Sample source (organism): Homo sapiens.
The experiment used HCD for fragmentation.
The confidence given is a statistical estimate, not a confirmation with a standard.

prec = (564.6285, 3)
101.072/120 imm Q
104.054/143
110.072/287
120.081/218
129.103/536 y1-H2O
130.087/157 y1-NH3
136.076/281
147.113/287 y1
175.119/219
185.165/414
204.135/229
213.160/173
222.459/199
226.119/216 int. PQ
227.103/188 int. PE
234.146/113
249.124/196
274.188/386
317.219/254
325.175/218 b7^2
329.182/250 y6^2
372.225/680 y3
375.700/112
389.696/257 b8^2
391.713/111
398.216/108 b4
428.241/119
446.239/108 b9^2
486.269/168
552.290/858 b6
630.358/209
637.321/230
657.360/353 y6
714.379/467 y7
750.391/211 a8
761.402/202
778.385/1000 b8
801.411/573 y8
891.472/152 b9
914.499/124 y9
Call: RPSGPGPELSGPSTPQK
Probability correct: 99%
Elemental formula: C72H118N22O25 | Theoretical neutral mass: 1690.8638 Da | Precursor error: -0.1 ppm | Protein: SWI/SNF-related matrix-associated actin-dependent regulator of chromatin subfamily A member 2 (SMARCA2, P51531) | Protein positions: 261-277 | Protein's organism: Homo sapiens